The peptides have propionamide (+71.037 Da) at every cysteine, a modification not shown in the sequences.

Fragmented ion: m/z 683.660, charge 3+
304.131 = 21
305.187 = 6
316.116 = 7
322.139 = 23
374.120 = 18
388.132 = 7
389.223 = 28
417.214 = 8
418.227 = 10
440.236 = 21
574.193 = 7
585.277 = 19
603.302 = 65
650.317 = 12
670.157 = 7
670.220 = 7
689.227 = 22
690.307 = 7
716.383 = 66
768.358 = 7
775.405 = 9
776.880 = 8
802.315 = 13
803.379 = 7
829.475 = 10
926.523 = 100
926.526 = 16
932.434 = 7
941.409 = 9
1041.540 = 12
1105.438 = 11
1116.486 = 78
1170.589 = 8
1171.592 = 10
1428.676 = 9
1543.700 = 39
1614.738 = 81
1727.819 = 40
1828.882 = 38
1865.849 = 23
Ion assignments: 440.236 (y3); 603.302 (y4); 716.383 (y5); 829.475 (y6); 926.523 (y7); 1041.540 (y8); 1170.589 (y9); 650.317 (y10++); 1428.676 (y11); 1543.700 (y12); 1614.738 (y13); 1727.819 (y14); 1828.882 (y15); 322.139 (b3); 304.131 (b3-H2O); 417.214 (b4-H2O); 1105.438 (b10-H2O); 316.116 (internal-ADE); 374.120 (internal-DEE); 388.132 (internal-EEE); 1171.592 (y9 iso1)
Peptide call: GYTLADEEEDPLIYQHR
How sure: secure, 99%
Mods: none
Intensity explained: 68%
Neutral mass: 2047.958 Da
Order not shown by the fragments: G1-Y2, Q15-R17

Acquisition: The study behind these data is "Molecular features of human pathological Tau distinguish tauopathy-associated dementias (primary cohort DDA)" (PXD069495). The sample was taken from Homo sapiens. Experimental condition: material: cerebral cortex; clinical group: chronic traumatic encephalopathy; extract: sarkosyl-insoluble fraction. Digest: trypsin. Acquisition instrument: timsTOF Pro.